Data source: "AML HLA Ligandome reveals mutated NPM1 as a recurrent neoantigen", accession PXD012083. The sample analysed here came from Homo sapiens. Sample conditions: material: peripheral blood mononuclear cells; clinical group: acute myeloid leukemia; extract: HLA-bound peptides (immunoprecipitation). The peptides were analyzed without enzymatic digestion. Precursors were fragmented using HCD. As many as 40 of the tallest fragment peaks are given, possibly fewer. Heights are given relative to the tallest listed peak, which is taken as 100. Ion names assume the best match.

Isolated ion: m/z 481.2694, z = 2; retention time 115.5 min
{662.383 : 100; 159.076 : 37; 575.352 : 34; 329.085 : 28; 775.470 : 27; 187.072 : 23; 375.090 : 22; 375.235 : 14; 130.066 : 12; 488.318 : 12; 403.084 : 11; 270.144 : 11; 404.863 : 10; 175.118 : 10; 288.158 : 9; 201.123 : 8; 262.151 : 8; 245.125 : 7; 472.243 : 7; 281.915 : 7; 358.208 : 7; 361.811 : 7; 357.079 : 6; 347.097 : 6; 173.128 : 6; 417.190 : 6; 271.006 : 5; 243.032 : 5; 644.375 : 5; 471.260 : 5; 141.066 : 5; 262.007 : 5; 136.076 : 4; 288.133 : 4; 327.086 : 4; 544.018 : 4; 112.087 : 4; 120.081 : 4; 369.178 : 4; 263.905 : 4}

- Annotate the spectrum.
  - immonium R-NH3, 112.087
- a2, 159.076
- int. LS-CO, 173.128
- y1, 175.118
- b2, 187.072
- int. LS, 201.123
- y2-NH3, 245.125
- y2, 262.151
- y3-NH3, 358.208
- b4-H2O, 369.178
- y3, 375.235
- y4, 488.318
- y5, 575.352
- y6-H2O, 644.375
- y6, 662.383
- y7, 775.470

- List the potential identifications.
  DALSSIISR (secure, 99%)

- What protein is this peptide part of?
  Syntaxin-8 (STX8, Q9UNK0), residues 156 to 164.

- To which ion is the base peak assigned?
  mz=662.383; ion=y6; description=the last 6 residues (SSIISR), charge 1+

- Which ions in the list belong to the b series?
  b2.